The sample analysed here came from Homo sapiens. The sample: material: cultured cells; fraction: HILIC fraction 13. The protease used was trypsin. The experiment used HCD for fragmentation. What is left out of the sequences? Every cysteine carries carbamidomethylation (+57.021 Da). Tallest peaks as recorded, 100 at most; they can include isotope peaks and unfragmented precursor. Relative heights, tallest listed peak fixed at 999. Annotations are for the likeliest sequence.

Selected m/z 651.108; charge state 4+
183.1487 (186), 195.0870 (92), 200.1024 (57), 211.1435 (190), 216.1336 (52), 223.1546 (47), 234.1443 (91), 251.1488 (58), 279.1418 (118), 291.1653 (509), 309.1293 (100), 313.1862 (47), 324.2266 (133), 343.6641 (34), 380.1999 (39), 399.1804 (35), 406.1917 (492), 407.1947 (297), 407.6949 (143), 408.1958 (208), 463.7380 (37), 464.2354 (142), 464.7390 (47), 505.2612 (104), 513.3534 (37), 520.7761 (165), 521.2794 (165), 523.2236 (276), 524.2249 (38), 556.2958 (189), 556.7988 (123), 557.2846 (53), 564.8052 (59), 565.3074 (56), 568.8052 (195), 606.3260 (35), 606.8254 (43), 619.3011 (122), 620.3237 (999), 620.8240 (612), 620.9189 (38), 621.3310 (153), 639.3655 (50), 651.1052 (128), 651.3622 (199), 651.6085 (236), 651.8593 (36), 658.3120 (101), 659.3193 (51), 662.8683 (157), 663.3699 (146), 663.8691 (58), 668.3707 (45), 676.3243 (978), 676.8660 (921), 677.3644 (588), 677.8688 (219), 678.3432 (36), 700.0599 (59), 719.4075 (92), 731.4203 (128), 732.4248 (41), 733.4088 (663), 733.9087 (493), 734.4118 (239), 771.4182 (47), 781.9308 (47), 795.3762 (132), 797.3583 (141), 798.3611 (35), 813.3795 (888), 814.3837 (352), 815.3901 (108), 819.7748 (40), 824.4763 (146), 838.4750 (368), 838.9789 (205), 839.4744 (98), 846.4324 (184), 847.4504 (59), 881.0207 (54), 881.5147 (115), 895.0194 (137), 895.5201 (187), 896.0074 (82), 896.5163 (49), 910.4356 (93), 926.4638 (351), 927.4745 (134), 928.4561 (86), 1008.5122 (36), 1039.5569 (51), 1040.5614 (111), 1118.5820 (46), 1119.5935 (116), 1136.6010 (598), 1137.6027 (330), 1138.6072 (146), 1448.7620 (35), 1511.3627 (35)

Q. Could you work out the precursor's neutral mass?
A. 2600.403 Da, from (m/z − 1.00728) × 4.

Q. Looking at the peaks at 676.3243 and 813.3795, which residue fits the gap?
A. They sit 137.0552 apart, and that matches histidine (H) (residue mass 137.0589).

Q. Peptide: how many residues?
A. Length: 23 residues.

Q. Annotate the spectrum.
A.
mz,ion
183.1487,internal LP-CO
195.0870,y4-NH3++
200.1024,internal AQ
211.1435,internal LP
216.1336,y2-H2O
223.1546,internal LH-CO
234.1443,y2
251.1488,internal LH
279.1418,b4++
291.1653,y3
309.1293,internal HGN
313.1862,internal LAQ
324.2266,internal LLP
343.6641,b5++
399.1804,b6-NH3++
406.1917,y4
408.1958,internal HGNV
463.7380,y9++
464.2354,b7++
464.7390,b7++ M+1
505.2612,y5
520.7761,b8++
521.2794,b8++ M+1
556.2958,b9++
556.7988,b9++ M+1
557.2846,b4
568.8052,y11++
619.3011,y6
620.3237,b10++
620.8240,b10++ M+1
621.3310,b10++ M+2
639.3655,y18+++
651.1052,p++++
651.3622,p++++ M+1
651.6085,p++++ M+2
651.8593,p++++ M+3
658.3120,y7-H2O
659.3193,y7-H2O M+1
676.3243,y7
676.8660,b11++
677.3644,b11++ M+1
677.8688,b11++ M+2
733.4088,b12++
733.9087,b12++ M+1
734.4118,b12++ M+2
781.9308,b13++
795.3762,y8-H2O
797.3583,b6-NH3
798.3611,b6-NH3 M+1
813.3795,y8
814.3837,y8 M+1
815.3901,y8 M+2
838.4750,b14++
838.9789,b14++ M+1
839.4744,b14++ M+2
895.0194,b15++
895.5201,b15++ M+1
910.4356,b7-NH3
926.4638,y9
927.4745,y9 M+1
1039.5569,y10
1118.5820,y11-H2O
1136.6010,y11
1137.6027,y11 M+1
1138.6072,y11 M+2

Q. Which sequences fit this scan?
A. {"ERRDEQILAQLLPLLHGNVN[+0.9840]GSK": "very strong"}

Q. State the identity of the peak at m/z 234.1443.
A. The ion y2 accounts for m/z 234.1443: the last 2 residues (SK), charge 1+.